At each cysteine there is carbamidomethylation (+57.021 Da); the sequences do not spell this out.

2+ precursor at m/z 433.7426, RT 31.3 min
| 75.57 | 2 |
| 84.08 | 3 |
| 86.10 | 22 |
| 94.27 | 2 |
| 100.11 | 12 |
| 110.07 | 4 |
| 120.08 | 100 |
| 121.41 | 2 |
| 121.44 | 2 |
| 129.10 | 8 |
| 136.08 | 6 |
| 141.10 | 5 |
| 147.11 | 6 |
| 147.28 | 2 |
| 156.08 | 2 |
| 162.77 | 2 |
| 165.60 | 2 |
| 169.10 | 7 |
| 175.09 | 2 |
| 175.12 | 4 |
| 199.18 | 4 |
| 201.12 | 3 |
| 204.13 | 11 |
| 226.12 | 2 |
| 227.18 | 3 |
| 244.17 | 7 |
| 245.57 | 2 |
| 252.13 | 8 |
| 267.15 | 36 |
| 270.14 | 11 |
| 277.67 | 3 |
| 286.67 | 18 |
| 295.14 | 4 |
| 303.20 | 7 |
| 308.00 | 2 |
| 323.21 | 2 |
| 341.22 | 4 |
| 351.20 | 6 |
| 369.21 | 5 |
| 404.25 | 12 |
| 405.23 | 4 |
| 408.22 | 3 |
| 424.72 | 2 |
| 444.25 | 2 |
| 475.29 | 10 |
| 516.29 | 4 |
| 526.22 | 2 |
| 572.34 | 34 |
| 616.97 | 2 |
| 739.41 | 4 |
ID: FFPATVGK, 0.99
Elemental formula: C43H63N9O10 | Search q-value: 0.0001 | Protein's organism: Prevotella intermedia | Precursor neutral mass: 865.471 Da | Order not fixed by the main ion series: none
Identified fragments: 84.08: immonium K-NH3; 120.08: immonium F; 129.10: y1-H2O; 141.10: int. PA-CO; 147.11: y1; 169.10: int. PA; 201.12: int. TV; 204.13: y2; 252.13: int. PAT-H2O; 267.15: a2; 270.14: int. PAT; 277.67: y6-H2O(2+); 286.67: y6(2+); 295.14: b2; 303.20: y3; 351.20: y7-H2O(2+); 369.21: int. PATV; 404.25: y4; 475.29: y5; 572.34: y6

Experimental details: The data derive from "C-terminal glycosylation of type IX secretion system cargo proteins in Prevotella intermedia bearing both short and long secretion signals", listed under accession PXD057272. Organism(s): Prevotella intermedia ATCC 25611 = DSM 20706. Conditions of this sample: strain: ATCC 25611; medium: brain-heart infusion and tryptic soy broth with hemin, vitamin K and cysteine; time: 24 h growth. Digestion enzyme: trypsin. The experiment used Orbitrap Fusion Lumos as its mass spectrometer.